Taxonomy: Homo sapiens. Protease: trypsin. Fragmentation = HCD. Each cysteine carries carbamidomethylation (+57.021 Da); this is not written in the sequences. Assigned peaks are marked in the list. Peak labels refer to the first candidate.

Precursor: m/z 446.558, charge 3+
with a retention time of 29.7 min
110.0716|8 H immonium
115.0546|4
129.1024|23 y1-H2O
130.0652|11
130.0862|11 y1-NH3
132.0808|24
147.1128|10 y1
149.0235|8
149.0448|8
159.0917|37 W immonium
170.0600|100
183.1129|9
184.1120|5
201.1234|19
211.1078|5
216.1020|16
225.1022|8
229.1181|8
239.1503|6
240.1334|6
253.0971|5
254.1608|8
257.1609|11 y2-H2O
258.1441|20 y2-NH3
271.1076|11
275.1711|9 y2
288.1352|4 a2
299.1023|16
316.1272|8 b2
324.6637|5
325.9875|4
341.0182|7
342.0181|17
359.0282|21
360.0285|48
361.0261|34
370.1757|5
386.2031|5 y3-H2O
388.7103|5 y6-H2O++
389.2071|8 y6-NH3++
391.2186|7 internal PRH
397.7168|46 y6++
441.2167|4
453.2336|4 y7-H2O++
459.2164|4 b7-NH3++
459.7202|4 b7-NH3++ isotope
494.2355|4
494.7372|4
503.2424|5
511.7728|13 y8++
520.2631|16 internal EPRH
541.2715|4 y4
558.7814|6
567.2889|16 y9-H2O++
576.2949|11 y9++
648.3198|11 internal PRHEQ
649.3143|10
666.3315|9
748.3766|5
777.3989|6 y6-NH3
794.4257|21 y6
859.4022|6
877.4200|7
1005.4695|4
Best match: WEVEPRHEQK (secure)
Calculated mass: 1336.6524 Da
Matched intensity: 40%
Source protein: Protein-lysine N-methyltransferase EEF2KMT (EEF2KMT, Q96G04)
Location: 304-313
Species: Homo sapiens
Residues whose order the peaks leave open: V3-E4, P5-R6, H7-E8